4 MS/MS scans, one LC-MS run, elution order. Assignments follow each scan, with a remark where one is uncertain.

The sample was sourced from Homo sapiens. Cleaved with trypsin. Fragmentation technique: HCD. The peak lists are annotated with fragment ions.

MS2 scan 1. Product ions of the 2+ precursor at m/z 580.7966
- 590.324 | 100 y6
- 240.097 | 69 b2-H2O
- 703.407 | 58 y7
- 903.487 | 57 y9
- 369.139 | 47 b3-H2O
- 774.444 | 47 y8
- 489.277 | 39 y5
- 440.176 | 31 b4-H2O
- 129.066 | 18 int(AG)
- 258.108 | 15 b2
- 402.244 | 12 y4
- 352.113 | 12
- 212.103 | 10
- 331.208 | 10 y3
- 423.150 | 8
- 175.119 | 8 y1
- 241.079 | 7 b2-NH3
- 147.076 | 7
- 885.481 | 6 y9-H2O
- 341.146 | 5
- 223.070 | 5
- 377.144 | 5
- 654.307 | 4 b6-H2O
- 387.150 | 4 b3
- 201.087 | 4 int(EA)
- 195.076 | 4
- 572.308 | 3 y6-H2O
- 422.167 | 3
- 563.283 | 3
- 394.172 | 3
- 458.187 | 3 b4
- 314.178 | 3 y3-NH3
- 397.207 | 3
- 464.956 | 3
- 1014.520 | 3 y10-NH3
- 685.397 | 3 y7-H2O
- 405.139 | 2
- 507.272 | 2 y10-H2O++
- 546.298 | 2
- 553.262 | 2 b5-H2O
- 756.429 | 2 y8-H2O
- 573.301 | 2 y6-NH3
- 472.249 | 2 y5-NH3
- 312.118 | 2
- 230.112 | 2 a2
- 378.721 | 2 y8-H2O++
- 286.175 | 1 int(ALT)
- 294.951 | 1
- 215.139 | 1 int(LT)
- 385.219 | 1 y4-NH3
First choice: Q[Deamidated]QEALTSAGVR
Conf.: 98%
Competing matches: none in contention
Molecular formula: C47H81N15O19; Residues whose order the peaks leave open: Q1-Q2, G9-V10

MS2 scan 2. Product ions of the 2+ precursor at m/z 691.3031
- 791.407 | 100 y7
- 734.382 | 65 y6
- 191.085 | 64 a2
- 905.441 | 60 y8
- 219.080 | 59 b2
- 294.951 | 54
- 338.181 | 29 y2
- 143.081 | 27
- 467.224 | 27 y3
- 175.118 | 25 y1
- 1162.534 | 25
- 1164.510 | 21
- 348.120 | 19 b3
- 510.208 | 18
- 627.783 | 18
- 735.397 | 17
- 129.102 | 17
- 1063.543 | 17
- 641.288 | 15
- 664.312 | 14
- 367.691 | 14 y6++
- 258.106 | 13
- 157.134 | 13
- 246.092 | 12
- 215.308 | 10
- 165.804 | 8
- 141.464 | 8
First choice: SMEQ[Deamidated]NGPGLEYR
Conf.: 80%
Competing matches: SMEQNGPGLEYR with an M+1 precursor (confidence 10%); SMEQN[Deamidated]GPGLEYR (confidence 5%)

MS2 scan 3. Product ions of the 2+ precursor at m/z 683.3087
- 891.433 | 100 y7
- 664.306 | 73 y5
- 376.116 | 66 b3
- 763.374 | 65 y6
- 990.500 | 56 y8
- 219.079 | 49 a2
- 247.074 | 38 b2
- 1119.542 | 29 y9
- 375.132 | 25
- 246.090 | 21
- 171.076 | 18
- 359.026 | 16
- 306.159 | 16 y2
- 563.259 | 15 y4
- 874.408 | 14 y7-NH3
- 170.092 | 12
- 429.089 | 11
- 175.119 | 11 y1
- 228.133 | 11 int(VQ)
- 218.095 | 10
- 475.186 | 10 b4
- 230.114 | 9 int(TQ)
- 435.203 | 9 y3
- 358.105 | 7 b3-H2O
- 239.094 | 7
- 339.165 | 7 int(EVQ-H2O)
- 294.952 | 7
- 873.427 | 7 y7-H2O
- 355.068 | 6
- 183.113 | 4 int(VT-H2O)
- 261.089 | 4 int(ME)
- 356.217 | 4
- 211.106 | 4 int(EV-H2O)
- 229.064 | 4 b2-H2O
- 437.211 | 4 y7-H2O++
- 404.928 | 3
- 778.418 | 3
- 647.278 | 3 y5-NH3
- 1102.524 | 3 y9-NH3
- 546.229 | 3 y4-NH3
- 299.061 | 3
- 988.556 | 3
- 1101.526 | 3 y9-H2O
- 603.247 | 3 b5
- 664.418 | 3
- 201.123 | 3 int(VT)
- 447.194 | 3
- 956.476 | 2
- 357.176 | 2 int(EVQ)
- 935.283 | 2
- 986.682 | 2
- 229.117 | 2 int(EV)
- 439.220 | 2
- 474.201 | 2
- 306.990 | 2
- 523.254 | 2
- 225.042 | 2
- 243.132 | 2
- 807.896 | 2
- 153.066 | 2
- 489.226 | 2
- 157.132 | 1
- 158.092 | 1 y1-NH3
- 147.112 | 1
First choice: N[Deamidated]MEVQVTQEMR
Conf.: 99%
Competing matches: none in contention
Molecular formula: C54H92N16O21S2; Residues whose order the peaks leave open: N1-M2

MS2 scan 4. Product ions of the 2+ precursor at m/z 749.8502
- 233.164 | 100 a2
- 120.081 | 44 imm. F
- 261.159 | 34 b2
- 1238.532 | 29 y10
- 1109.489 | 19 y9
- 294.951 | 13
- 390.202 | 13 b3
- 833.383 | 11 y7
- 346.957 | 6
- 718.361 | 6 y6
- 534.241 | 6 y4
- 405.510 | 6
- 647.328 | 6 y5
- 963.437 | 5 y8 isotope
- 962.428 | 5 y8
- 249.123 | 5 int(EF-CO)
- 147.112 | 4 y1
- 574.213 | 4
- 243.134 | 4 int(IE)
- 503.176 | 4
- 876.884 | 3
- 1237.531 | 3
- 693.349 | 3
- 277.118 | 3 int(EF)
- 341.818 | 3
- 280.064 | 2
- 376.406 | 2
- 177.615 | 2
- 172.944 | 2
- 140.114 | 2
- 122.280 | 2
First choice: FIEFEDALEQ[Deamidated]EK
Conf.: 99%
Competing matches: none in contention
Molecular formula: C68H99N13O25; Residues whose order the peaks leave open: F1-I2, E9-E11